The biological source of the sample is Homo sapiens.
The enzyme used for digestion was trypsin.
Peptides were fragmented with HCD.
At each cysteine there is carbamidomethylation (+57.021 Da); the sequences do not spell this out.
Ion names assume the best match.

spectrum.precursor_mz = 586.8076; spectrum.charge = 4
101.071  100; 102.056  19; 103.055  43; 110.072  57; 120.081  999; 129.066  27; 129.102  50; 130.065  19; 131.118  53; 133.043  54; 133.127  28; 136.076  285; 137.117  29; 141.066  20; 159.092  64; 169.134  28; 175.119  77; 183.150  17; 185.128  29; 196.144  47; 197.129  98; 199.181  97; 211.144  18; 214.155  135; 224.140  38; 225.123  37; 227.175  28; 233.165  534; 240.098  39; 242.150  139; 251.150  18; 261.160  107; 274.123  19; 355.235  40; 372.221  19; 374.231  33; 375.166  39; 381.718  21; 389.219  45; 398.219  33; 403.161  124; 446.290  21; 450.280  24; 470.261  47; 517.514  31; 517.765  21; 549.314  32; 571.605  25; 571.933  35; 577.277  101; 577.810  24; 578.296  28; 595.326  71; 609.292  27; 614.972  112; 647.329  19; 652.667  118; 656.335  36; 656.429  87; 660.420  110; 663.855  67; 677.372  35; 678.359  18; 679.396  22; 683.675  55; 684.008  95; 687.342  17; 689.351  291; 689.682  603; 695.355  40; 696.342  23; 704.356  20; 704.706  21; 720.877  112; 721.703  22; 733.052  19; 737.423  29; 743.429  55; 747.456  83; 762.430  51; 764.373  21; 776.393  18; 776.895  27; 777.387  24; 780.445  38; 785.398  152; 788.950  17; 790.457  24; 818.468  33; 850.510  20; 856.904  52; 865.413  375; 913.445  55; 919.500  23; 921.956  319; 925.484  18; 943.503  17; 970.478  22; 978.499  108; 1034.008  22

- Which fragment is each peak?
  175.12,y1
549.31,y4
677.37,y5
790.46,y6
919.50,y7
595.33,y9 2+
663.86,y10 2+
720.88,y11 2+
785.40,y12 2+
865.41,y13 2+
577.28,y13 3+
921.96,y14 2+
614.97,y14 3+
978.50,y15 2+
652.67,y15 3+
695.36,y16 3+
733.05,y17 3+
261.16,b2
389.22,b3
776.39,y12-H2O 2+
856.90,y13-NH3 2+
913.45,y14-NH3 2+
1034.01,y16-NH3 2+
704.36,b11-H2O 2+
233.17,a2
199.18,LL-CO internal
214.16,LQ-CO internal
227.18,LL internal
242.15,LQ internal
274.12,LC internal
355.24,LQL internal
101.07,imm(Q)
102.06,imm(E)
110.07,imm(H)
120.08,imm(F)
133.04,imm(C(cam))
776.90,y12-H2O 2+ M+1

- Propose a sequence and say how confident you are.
  FLQLLCENHNRELQNFLR
Est. probability: 99%
Competing matches: -